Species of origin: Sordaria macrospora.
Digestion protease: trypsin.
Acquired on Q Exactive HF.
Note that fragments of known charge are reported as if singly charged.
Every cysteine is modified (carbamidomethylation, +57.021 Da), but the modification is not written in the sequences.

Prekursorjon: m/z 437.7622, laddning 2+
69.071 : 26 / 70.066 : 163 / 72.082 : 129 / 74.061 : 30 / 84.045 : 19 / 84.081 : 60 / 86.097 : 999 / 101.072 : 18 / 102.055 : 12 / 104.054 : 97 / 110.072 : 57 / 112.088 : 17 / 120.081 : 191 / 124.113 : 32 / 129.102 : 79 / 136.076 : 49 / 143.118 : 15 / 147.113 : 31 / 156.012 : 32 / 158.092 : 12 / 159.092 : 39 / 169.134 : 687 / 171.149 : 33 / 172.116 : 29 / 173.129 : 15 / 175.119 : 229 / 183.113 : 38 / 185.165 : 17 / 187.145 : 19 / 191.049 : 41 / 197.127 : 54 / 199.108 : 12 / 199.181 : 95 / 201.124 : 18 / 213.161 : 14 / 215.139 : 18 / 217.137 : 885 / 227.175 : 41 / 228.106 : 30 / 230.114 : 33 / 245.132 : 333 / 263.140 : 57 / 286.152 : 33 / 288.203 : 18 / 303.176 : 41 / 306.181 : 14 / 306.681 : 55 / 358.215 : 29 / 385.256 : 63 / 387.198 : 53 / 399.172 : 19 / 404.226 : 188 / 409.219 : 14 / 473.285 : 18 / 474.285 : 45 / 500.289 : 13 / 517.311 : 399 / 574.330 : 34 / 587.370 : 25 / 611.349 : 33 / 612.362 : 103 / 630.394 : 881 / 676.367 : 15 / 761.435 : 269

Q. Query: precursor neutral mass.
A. Subtract 1.00728 from the m/z and multiply the result by 2: 873.510 Da.

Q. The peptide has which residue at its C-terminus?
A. R, arginine.

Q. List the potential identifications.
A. IMLLTQR
Confidence: very strong, 99%

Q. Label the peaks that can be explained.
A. 74.061 (imm T); 84.045 (imm Q-NH3); 86.097 (imm L/I); 101.072 (imm Q); 104.054 (imm M); 112.088 (imm R-NH3); 158.092 (y1-NH3); 175.119 (y1); 187.145 (int. LT-CO); 197.127 (int. LT-H2O); 199.181 (int. LL-CO); 215.139 (int. LT); 217.137 (a2); 227.175 (int. LL); 230.114 (int. TQ); 245.132 (b2); 286.152 (y2-NH3); 303.176 (y2); 358.215 (b3); 387.198 (y3-NH3); 404.226 (y3); 517.311 (y4); 630.394 (y5); 761.435 (y6)

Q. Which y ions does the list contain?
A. y1, y2, y3, y4, y5 and y6.

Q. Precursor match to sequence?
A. The computed m/z is 437.7626; the error is therefore -0.9 ppm.

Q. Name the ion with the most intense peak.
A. m/z 86.097: imm L/I, the immonium ion of leucine or isoleucine.